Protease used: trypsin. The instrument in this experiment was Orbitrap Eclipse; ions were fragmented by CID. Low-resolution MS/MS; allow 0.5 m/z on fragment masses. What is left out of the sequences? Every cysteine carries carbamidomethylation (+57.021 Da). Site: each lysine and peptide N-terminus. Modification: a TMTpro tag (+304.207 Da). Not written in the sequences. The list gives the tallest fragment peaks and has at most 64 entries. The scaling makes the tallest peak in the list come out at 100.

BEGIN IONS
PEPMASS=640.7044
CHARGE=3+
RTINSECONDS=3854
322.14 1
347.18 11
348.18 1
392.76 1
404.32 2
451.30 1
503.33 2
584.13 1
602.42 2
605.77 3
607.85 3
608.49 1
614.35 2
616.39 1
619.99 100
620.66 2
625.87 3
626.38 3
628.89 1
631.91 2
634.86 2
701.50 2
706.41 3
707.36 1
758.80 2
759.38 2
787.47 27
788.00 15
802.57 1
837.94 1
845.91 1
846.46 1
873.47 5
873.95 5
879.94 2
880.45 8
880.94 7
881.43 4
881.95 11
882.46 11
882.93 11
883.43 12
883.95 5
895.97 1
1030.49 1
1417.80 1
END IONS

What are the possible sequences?
VVVVTAGQRPFDTAR
Certainty: 99%

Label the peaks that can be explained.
{"y(3)": 347.18, "y(6)": 706.41, "y(13)": 1417.80, "y(14) 2+": 758.80, "b(1)": 404.32, "b(2)": 503.33, "b(3)": 602.42, "b(4)": 701.50, "b(5)": 802.57, "b(9) 2+": 607.85, "b(12) 2+": 787.47, "b(14) 2+": 873.95, "y(6) iso1": 707.36}

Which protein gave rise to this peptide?
Uncharacterized protein (KY5_3497c, A0A291QAL7), residues 260 to 274.

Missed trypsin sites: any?
No, none.

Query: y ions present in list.
y3, y6, y13 and y14.

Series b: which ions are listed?
b1, b2, b3, b4, b5, b9, b12 and b14.